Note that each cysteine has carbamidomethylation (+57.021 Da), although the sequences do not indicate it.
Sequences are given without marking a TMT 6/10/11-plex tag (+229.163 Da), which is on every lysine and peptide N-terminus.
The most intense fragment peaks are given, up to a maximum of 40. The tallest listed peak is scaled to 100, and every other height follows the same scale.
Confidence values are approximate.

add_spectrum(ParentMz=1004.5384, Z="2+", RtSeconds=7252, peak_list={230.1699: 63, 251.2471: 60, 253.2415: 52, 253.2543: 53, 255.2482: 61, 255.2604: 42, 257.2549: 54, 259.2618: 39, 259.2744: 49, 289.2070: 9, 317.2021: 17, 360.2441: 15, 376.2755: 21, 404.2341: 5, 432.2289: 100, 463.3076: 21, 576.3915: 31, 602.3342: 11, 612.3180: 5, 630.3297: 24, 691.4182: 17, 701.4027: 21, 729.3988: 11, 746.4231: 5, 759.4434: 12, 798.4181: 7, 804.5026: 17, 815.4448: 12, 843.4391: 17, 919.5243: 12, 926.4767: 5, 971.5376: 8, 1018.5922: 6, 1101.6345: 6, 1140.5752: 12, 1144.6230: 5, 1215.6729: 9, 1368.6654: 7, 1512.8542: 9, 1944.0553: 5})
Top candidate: SDPTVNM[+15.9949]VDIDLSK (confidence 0.99)
Modified residues: oxidation on M7
Molecular formula: C80[13C]8H148N18[15N]2O30S
Precursor mass error: +1.1 ppm
Measured neutral mass: 2007.062 Da
Explained peaks: 376.2755 (y1); 463.3076 (y2); 576.3915 (y3); 691.4182 (y4); 804.5026 (y5); 919.5243 (y6); 1018.5922 (y7); 317.2021 (b1); 432.2289 (b2); 630.3297 (b4); 729.3988 (b5); 843.4391 (b6); 1101.6345 (y8-CH4SO); 1215.6729 (y9-CH4SO); 1512.8542 (y12-CH4SO); 612.3180 (b4-H2O); 926.4767 (b7-CH4SO); 1140.5752 (b9-CH4SO); 289.2070 (a1); 404.2341 (a2); 602.3342 (a4); 701.4027 (a5); 815.4448 (a6); 230.1699 (intact tag)

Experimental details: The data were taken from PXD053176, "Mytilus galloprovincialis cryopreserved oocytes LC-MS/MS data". The origin of the sample is Mytilus galloprovincialis. Cleavage enzyme: trypsin. Measured on LTQ Orbitrap Elite.